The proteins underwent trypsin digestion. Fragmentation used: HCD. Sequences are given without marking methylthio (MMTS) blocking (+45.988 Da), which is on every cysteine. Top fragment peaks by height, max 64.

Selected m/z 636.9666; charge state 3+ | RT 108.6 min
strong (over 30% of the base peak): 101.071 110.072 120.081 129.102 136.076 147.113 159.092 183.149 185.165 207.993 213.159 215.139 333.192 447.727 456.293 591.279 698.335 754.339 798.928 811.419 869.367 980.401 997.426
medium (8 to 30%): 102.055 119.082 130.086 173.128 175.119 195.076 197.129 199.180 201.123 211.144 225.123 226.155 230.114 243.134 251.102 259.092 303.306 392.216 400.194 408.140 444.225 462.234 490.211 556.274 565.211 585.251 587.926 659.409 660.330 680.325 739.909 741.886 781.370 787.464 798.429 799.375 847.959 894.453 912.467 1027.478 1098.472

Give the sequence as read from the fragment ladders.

Since the precursor at m/z 636.9666 has charge 3+, its neutral mass is 1907.878 Da.

y series from the C-terminal end, starting value H2O + H+ (19.018):
y1 147.113: +128.095 = K
y2 333.192: +186.079 = W
y3 462.234: +129.042 = E
y4 591.279: +129.045 = E
y5 754.339: +163.060 = Y
y6 869.367: +115.028 = D
y7 997.426: +128.059 = Q
y8 1098.472: +101.046 = T
From: last y ion; to: whole peptide (MH+); difference: 810.41 = residues left unassigned

From a start of one proton (1.007), the b ions read from the N-terminal end:
b2 211.144: +210.137 = possibly L/I + P (order not shown)
b? 698.335: +487.191 = residues left unassigned
b? 811.419: +113.084 = L/I
b? 912.467: +101.048 = T

Combined: [gap 210.137][gap 487.191]LTQDYEEWK. These steps give only the mass of each gap. Read L as L or I.

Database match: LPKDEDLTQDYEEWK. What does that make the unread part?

LP accounts for the 210.137 gap (calc. 210.137).
KDED accounts for the 487.191 gap (calc. 487.191).
Whole peptide: calculated 1907.879 Da, measured 1907.878.

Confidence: 0.99
Peak identities: 869.37: y6, 333.19: y2, 136.08: imm(Y), 698.34: b6, 754.34: y5, 129.10: y1-H2O, 147.11: y1, 215.14: internal LT, 811.42: b7, 980.40: y7-NH3, 101.07: imm(Q), 997.43: y7, 159.09: imm(W), 591.28: y4, 183.15: a2, 447.73: b8-H2O++, 130.09: y1-NH3, 197.13: internal LT-H2O, 894.45: b8-H2O, 102.06: imm(E), 490.21: y7-H2O++, 462.23: y3, 230.11: internal TQ, 226.16: internal PK, 444.23: y3-H2O, 211.14: b2, 585.25: internal PKDED, 912.47: b8, 1098.47: y8, 259.09: internal EE, 680.33: b6-H2O, 408.14: internal DYE